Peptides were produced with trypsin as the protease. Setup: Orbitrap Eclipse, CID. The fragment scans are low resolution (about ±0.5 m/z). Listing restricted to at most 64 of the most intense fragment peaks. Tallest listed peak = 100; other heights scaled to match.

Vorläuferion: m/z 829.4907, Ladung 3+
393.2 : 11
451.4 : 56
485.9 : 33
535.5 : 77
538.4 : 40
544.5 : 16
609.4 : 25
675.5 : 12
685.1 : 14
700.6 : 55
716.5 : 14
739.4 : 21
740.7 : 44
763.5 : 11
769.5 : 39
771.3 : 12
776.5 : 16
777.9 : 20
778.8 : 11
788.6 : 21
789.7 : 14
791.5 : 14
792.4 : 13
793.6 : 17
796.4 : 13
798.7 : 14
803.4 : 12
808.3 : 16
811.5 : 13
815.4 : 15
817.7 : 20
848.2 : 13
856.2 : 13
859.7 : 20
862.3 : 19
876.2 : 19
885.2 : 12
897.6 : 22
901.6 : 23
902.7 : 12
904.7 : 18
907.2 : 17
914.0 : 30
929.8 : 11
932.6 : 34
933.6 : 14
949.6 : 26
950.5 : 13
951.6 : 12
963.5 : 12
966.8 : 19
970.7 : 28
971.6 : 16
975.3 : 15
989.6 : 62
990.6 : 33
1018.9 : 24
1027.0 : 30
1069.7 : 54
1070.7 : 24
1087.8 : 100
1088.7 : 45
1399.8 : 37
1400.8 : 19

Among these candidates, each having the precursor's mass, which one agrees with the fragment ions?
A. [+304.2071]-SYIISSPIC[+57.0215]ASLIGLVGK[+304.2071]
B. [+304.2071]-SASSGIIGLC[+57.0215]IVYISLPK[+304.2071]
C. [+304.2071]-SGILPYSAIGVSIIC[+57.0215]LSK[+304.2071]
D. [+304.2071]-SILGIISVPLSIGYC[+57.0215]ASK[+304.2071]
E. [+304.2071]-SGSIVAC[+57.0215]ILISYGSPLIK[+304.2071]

Result: D, [+304.2071]-SILGIISVPLSIGYC[+57.0215]ASK[+304.2071]. Tally of matched b and y ions: 3 for A, 1 for B, 6 for C, 13 for D and 1 for E.

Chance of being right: 99%
Interpreted peaks:
b8: 1087.8
y6: 989.6
y1: 451.4
y10^2: 700.6
b8-H2O: 1069.7
b8 iso1: 1088.7
b12-H2O^2: 740.7
y2: 538.4
y4: 769.5
y10: 1399.8
y5: 932.6
y6 iso1: 990.6
b7-H2O: 970.7
y3: 609.4
b8-H2O iso1: 1070.7
b17^2: 1018.9
b6: 901.6
b5: 788.6
b14^2: 859.7
y10 iso1: 1400.8
y12^2: 793.6
b16^2: 975.3
y5 iso1: 933.6
b4: 675.5
b6 iso1: 902.7